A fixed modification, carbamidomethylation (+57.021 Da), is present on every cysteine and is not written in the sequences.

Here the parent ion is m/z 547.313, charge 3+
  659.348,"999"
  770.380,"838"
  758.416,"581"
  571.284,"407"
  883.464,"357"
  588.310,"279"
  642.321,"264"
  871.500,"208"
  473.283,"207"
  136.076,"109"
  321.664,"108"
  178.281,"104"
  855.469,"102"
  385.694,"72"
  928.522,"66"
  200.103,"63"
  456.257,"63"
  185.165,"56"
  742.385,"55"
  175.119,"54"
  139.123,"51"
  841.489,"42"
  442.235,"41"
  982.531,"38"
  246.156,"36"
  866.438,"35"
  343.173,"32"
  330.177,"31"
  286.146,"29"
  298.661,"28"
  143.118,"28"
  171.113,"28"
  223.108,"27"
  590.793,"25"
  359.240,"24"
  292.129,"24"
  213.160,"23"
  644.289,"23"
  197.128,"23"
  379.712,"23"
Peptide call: RADLNAKLVGENIAR
Probability: 99%
Explained intensity: 48%; Bonds covered: 9 of 14; Residues whose order the peaks leave open: R1-D3, N5-K7, G10-E11
Peaks accounted for:
  659.348,"999" "y6"
  770.380,"838" "?"
  758.416,"581" "y7"
  571.284,"407" "?"
  883.464,"357" "?"
  588.310,"279" "?"
  642.321,"264" "y6-NH3"
  871.500,"208" "y8"
  473.283,"207" "y4"
  136.076,"109" "?"
  321.664,"108" "y6-NH3²⁺"
  178.281,"104" "?"
  855.469,"102" "?"
  385.694,"72" "?"
  928.522,"66" "?"
  200.103,"63" "?"
  456.257,"63" "b4"
  185.165,"56" "internal LV-CO"
  742.385,"55" "?"
  175.119,"54" "y1"
  139.123,"51" "?"
  841.489,"42" "?"
  442.235,"41" "?"
  982.531,"38" "?"
  246.156,"36" "y2"
  866.438,"35" "?"
  343.173,"32" "b3"
  330.177,"31" "y6²⁺"
  286.146,"29" "?"
  298.661,"28" "?"
  143.118,"28" "?"
  171.113,"28" "?"
  223.108,"27" "?"
  590.793,"25" "?"
  359.240,"24" "y3"
  292.129,"24" "?"
  213.160,"23" "internal LV"
  644.289,"23" "?"
  197.128,"23" "?"
  379.712,"23" "y7²⁺"

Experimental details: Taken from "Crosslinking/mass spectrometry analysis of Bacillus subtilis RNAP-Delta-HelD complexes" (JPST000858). Sulfo-SDA photo-crosslinking, SDS-PAGE band excision, in-gel digestion, StageTip desalting; 10% injected directly, 90% SEC-fractionated (Superdex Peptide); C18 nanoLC, Orbitrap Fusion Lumos DDA, HCD, charge 3-7+. Experimental condition: organism: Bacillus subtilis; material: purified RNA polymerase complex; genotype: RNAP from helD and rpoE (delta) deletion strain; treatment: none (RNAP alone); extract: SEC-enriched crosslinked peptides; fraction: SEC fraction 8. Protease used: trypsin. Spectra from Orbitrap Fusion Lumos.